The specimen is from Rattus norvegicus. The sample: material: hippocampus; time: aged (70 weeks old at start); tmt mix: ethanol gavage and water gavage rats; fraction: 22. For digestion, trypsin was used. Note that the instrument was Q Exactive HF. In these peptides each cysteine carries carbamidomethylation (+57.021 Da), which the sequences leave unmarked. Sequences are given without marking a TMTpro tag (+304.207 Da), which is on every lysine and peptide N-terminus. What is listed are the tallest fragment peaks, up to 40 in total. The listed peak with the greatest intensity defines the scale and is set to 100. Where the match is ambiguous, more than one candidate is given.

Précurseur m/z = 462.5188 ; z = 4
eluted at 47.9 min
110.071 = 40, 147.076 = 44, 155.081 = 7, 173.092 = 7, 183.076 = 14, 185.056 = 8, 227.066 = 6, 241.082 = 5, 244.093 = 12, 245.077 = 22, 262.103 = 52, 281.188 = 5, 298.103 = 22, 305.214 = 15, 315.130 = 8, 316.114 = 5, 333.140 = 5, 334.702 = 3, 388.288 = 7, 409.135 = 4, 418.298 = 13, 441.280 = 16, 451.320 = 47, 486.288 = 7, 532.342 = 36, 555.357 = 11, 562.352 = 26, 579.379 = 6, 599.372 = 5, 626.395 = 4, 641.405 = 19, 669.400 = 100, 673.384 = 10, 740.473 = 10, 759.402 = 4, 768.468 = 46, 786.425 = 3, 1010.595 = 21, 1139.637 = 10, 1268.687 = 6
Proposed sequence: LNHVLEEEQK (confidence 0.99)
Mods: only the fixed ones; Formula: C69[13C]14H137N17[15N]4O25; Calculated mass: 1846.0446 Da; Backbone bonds with an ion: 9 of 9; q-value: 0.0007; Protein's organism: Rattus norvegicus
Fragment annotation:
110.071	imm. H
305.214	tag ion
418.298	b1
441.280	b5++
451.320	y1
532.342	b2
562.352	y2-NH3
579.379	y2
641.405	a3
669.400	b3
740.473	a4
768.468	b4
1010.595	b6
1139.637	b7
1268.687	b8